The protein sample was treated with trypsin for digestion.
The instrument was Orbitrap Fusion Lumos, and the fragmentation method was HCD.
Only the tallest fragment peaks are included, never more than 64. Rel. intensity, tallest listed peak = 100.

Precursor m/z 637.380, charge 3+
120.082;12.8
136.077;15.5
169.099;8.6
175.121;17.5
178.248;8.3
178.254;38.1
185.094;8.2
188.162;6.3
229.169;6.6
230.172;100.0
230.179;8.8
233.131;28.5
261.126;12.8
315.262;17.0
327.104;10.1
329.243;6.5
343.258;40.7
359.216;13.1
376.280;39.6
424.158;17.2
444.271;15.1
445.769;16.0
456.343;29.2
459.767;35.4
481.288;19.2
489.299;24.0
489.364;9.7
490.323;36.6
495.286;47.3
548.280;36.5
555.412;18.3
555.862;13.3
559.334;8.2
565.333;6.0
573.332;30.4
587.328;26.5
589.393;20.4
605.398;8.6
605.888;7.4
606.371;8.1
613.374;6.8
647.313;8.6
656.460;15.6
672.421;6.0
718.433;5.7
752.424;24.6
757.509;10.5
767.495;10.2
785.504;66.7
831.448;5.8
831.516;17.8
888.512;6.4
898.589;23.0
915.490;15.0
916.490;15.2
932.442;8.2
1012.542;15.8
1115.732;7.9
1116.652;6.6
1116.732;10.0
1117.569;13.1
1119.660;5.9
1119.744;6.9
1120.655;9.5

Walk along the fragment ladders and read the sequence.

The 3+ precursor at m/z 637.380 corresponds to a neutral mass of 1909.118 Da.

From the C-terminus, the y series, with water plus one proton (19.018) as its origin:
y1 376.280: +357.262 = K(+229.16)
y2 490.323: +114.043 = N
y3 589.393: +99.070 = V
y4 752.424: +163.031 = M(+31.99)
y5 915.490: +163.066 = Y
y6 1012.542: +97.052 = P
Whole peptide (MH+) minus the last y ion: 897.58 = residues left unassigned

b series (read from the N-terminus; start 1.007, a proton):
b1 343.258: +342.251 = L/I with the terminal +229.16
b2 456.343: +113.085 = L/I
b3 555.412: +99.069 = V
b4 656.460: +101.048 = T
b5 785.504: +129.044 = E
b6 898.589: +113.085 = L/I

So the match is (+229.16)-IIVTEIPYM(+31.99)VNK(+229.16), and its mass works out to 1909.100 Da. Caveat: nothing in these steps tells L from I.

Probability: 90%
Fragment ions:
immonium Y: 136.077
cleaved tag: 230.172
a1: 315.262
b1: 343.258
y1: 376.280
internal PYM(+31.99): 424.158
b2: 456.343
y2: 490.323
b3: 555.412
y3: 589.393
b4: 656.460
y4: 752.424
a5: 757.509
b5-H2O: 767.495
b5: 785.504
b6: 898.589
y5: 915.490
y5 13C: 916.490
y6: 1012.542